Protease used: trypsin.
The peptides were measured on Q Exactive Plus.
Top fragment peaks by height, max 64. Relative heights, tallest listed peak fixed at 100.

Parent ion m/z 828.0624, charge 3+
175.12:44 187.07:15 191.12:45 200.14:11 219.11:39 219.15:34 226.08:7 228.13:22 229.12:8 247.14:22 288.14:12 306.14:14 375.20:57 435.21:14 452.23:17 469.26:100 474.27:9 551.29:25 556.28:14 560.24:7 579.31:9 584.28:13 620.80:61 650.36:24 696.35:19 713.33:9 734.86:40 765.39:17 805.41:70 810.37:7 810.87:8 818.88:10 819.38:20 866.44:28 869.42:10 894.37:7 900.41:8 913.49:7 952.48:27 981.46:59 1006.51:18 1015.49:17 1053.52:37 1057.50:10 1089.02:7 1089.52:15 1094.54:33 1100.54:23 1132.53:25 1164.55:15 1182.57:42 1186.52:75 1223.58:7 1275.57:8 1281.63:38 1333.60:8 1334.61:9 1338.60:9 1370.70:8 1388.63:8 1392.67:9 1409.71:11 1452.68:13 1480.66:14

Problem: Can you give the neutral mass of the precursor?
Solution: It is 2481.165 Da, since (m/z − 1.00728) × 3 gives that value.

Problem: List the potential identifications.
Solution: {"FASFSM(ox)GRPDYLLDTDVVYNR": "99%"}

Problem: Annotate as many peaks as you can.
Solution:
175.12	y1
191.12	a2
219.11	b2
288.14	b3-H2O
306.14	b3
452.23	y3
551.29	y4
650.36	y5
734.86	y12-NH3++
765.39	y6
866.44	y7
900.41	b8
981.46	y8
1015.49	y17++
1089.02	y18++
1089.52	y18++ M+1
1094.54	y9
1100.54	y19-CH4SO++
1132.53	y19++
1370.70	y11
1388.63	b12